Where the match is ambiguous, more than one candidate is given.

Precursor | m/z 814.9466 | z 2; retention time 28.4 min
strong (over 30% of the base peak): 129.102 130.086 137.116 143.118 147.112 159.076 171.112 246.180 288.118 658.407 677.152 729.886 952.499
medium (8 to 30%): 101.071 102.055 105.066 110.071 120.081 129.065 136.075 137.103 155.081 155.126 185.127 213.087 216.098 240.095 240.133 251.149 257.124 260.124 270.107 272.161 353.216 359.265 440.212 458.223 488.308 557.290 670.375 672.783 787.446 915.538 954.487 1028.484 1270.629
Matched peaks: 147.112 y1, 246.180 y2, 359.265 y3, 488.308 y4, 658.407 y6, 787.446 y7, 915.538 y8, 729.886 y12 2+, 171.112 b2, 272.161 b3, 458.223 b4, 1028.484 b9, 1270.629 b11, 129.102 y1-H2O, 130.086 y1-NH3, 670.375 y11-H2O 2+, 440.212 b4-H2O, 143.118 a2, 257.124 internal QQ, 260.124 internal TE[+57.0215]-CO, 270.107 internal TE[+57.0215]-H2O, 288.118 internal TE[+57.0215], 101.071 imm. Q, 102.055 imm. E
Rank 1: GITE[+57.0215]QQKEGLEIVK (strong, 90%)
Formula: C70H121N19O25 | Theoretical neutral mass: 1627.8781 Da | Matched intensity: 64% | Backbone bonds with an ion: 11 of 13 | Protein match: X-ray repair cross-complementing protein 5 (XRCC5, P13010) | Residues: 196-209 | Taxon: Homo sapiens

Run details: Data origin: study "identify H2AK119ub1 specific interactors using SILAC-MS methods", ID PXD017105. The origin of the sample is Homo sapiens. Proteins were subjected to digestion with trypsin. MS/MS on Q Exactive, fragmentation by HCD.